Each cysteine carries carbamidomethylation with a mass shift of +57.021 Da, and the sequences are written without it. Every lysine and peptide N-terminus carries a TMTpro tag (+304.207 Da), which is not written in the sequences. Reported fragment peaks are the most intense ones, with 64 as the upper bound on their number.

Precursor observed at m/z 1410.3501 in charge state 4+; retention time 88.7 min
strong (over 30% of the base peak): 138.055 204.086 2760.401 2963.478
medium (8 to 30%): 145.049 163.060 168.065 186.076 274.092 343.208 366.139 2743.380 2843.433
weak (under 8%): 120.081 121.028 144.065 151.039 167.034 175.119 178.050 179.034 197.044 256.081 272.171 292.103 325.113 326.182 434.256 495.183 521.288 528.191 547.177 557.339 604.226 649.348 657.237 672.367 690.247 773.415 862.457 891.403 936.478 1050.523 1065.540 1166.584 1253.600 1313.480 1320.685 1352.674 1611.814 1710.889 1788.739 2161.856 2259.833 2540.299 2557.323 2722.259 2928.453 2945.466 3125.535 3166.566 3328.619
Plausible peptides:
1. ESGANVTGFQLVNYTDTIPAR, glycosylated (about 3081 Da of glycan, composition uncertain) (90%)
Precursor neutral mass: 5637.371 Da
Annotation: 204.086 ox HexNAc, 138.055 ox HexNAc fragment, 2963.478 Y2+, 2760.401 Y1+, 366.139 ox HexHexNAc, 168.065 ox HexNAc-2H2O, 186.076 ox HexNAc-H2O, 274.092 ox NeuAc-H2O, 343.208 y3+, 144.065 ox HexNAc fragment, 292.103 ox NeuAc, 528.191 ox Hex2HexNAc, 773.415 y7+, 3125.535 Y3+, 175.119 y1+, 557.339 y5+, 936.478 y8+, 2557.323 Y0+, 434.256 b1+, 862.457 b6+, 672.367 y6+, 120.081 imm. F, 649.348 b4+, 657.237 ox HexHexNAcNeuAc, 521.288 b2+, 1050.523 y9+, 326.182 y3-NH3+

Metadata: The sample derives from Rattus norvegicus. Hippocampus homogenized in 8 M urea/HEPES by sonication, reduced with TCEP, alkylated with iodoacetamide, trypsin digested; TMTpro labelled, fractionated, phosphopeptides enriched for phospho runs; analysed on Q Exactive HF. Conditions of this sample: material: hippocampus; time: young adult (8 weeks old at start); extract: phosphopeptide enrichment; tmt mix: ethanol gavage and water gavage rats; fraction: 3. The protease used was trypsin. These spectra were measured on Q Exactive HF.